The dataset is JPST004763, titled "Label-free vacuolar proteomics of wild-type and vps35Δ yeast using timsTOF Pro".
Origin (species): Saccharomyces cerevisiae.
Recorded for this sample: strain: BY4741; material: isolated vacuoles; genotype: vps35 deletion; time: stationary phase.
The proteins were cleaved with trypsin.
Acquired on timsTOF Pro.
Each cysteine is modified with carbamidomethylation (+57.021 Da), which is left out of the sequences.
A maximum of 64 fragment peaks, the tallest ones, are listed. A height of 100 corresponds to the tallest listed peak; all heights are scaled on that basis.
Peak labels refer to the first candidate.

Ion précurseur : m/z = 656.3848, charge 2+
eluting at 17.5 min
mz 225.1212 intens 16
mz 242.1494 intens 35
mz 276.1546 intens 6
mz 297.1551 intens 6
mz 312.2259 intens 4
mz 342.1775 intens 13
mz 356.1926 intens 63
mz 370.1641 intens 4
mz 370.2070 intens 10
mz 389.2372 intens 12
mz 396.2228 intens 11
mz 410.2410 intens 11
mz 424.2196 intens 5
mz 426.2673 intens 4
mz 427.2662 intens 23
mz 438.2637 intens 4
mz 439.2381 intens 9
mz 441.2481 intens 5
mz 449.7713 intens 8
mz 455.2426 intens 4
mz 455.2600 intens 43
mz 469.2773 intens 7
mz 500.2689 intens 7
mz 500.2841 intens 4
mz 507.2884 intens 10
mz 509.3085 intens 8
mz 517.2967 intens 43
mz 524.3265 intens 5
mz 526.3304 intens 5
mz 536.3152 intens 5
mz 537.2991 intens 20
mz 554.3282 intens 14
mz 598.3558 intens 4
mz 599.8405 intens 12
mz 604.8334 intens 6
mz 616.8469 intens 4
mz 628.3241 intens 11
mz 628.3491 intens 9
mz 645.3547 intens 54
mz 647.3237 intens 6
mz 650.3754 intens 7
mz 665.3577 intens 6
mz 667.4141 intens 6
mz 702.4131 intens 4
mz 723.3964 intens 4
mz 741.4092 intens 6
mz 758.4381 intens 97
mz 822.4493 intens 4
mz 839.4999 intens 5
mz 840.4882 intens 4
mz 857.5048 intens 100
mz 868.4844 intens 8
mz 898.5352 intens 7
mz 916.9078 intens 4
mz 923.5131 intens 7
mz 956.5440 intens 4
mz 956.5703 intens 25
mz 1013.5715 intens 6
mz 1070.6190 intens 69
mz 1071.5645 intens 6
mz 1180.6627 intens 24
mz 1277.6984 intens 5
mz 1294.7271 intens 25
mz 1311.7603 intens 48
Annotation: y2 +EK = 276.1546; y3 +L = 389.2372; y4 +Q = 517.2967; y5 +Q = 645.3547; y6 +L = 758.4381; y7 +V = 857.5048; y8 +V = 956.5703; y9 +N = 1070.6190; y10(2+) +Q = 599.8405; b2 +LQ = 242.1494; b3 +N = 356.1926; b4 +V = 455.2600; b5 +V = 554.3282; b6 +L = 667.4141; y4-NH3 = 500.2689; y5-NH3 = 628.3241; y6-NH3 = 741.4092; y7-H2O = 839.4999; y7-NH3 = 840.4882; y10-H2O = 1180.6627; b2-NH3 = 225.1212; b5-H2O = 536.3152; b5-NH3 = 537.2991; a4 = 427.2662; a5 = 526.3304; precursor = 1311.7603; int VVL = 312.2259; int QNV = 342.1775; int LQQ = 370.2070; int NVVL = 426.2673; int VLQQ = 469.2773
Match: LQNVVLQQLEK
Probability: 0.99
Modifications: none
Precursor mass error: -0.6 ppm
Share of listed intensity explained: 78%
Backbone bonds with an ion: 9 of 10
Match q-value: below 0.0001
Organism: Saccharomyces cerevisiae
Precursor neutral mass: 1310.755 Da
Stretches of unproven order: E10-K11